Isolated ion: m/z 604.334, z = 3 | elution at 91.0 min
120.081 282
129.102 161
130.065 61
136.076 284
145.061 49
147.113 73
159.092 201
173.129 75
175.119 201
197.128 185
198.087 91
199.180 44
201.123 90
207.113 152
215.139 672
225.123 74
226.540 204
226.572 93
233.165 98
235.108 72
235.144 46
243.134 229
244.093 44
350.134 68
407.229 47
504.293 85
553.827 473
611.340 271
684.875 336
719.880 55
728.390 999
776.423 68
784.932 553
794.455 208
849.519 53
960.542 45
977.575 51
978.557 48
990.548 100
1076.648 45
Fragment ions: 175.12 = y1, 794.46 = y6, 504.29 = y8++, 553.83 = y9++, 611.34 = y10++, 684.88 = y11++, 728.39 = y12++, 784.93 = y13++, 243.13 = b2, 990.55 = y8-NH3, 719.88 = y12-NH3++, 776.42 = y13-NH3++, 225.12 = b2-H2O, 215.14 = a2, 173.13 = internal LS-CO, 197.13 = internal PV, 201.12 = internal LS, 207.11 = internal SF-CO, 235.11 = internal SF, 350.13 = internal SFD, 120.08 = Imm-F, 136.08 = Imm-Y
Proposed peptides:
  ELLSFDVGRPVFYLR	0.99
PTMs: none; Calculated monoisotopic mass: 1809.9778 Da; Bond coverage: 8 of 14; Protein: Reverse gyrase (rgy, H9UDK4); Protein positions: 291-305; Taxon: Fervidobacterium pennivorans; Stretches of unproven order: E1-L2, G8-R9, P10-L14

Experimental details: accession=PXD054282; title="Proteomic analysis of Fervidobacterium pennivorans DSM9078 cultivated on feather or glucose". Species sampled: Fervidobacterium pennivorans DSM 9078. The sample: strain: DSM 9078; genome: CP003260. Digested with trypsin. Spectra were acquired on Orbitrap Exploris 480.